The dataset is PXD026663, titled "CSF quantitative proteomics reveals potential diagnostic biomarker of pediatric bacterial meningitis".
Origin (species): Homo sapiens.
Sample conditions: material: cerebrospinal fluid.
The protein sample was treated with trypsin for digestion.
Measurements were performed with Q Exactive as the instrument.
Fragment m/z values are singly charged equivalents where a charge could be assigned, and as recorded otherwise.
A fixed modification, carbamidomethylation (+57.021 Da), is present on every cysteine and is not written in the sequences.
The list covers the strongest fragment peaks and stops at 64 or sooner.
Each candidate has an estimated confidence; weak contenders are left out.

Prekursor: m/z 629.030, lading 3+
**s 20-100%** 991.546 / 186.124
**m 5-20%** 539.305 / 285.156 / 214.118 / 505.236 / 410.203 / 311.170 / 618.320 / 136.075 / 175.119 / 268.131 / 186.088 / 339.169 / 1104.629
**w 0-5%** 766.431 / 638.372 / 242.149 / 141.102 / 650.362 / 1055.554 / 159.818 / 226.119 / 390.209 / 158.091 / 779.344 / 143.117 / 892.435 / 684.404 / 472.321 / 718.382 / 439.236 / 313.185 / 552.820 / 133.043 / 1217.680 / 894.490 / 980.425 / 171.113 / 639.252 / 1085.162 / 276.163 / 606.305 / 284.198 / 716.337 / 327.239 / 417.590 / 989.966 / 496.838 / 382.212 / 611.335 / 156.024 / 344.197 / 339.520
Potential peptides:
1. QGVAAALGLLPQQVHINR (confidence 99%)
Modifications: none
Chemical formula: C83H141N27O23
Monoisotopic mass: 1884.0694 Da
Bonds covered: 9 of 17
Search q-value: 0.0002
Source protein: Receptor-type tyrosine-protein phosphatase R (PTPRR, Q15256)
Location: 138-155
Order not fixed by the main ion series: Q1-G2, A4-L9, H15-N17
Peak labels:
y1 +R	175.119
y4 +HIN	539.305
y5 +V	638.372
y6 +Q	766.431
y7 +Q	894.490
y8 +P	991.546
y9 +L	1104.629
y9++	552.820
b2 +QG	186.088
b3 +V	285.156
y7-NH3++	439.236
b3-NH3	268.131
b4-NH3	339.169
b5-NH3	410.203
b8-H2O	650.362
a2	158.091
int(VA-CO)	143.117
int(VA)	171.113
int(AAA)	214.118
int(PQ)	226.119
int(VAA)	242.149
int(LGL)	284.198
int(VAAA)	313.185